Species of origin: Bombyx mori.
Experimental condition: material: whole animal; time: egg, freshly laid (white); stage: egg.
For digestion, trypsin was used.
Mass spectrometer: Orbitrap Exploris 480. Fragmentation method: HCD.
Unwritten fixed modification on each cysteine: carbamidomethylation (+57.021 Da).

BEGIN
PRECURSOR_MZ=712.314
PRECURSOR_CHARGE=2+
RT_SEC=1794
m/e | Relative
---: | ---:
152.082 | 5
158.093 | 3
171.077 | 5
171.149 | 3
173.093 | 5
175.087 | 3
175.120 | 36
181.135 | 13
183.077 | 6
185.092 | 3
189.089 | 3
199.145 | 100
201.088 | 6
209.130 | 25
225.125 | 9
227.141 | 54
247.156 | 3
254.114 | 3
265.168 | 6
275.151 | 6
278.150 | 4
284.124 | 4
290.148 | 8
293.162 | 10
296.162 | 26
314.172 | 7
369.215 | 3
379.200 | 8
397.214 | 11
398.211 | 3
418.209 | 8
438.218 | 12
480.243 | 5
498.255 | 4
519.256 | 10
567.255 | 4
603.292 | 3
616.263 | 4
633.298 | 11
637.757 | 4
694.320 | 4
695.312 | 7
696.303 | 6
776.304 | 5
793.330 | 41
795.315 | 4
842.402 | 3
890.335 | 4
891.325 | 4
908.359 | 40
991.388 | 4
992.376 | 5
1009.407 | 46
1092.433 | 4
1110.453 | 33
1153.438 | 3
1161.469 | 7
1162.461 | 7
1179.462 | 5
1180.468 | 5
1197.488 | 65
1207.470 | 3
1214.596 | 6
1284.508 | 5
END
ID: (+26)-LSSTTDCNTQDR
Estimated confidence: 80%
Next best: another sequence or form (20%)
Measured neutral mass: 1422.613 Da
Annotated peaks: y1 (175.120) | y2 (290.148) | y3 (418.209) | y4 (519.256) | y5 (633.298) | y6 (793.330) | y7 (908.359) | y8 (1009.407) | y9 (1110.453) | y10 (1197.488) | y11 (1284.508) | b2 (227.141) | b3 (314.172) | y1-NH3 (158.093) | y6-NH3 (776.304) | y7-NH3 (891.325) | y8-H2O (991.388) | y8-NH3 (992.376) | y10-NH3 (1180.468) | b2-H2O (209.130) | b3-H2O (296.162) | b4-H2O (397.214) | b5-H2O (498.255) | a2 (199.145) | internal-ST-H2O (171.077) | internal-ST (189.089)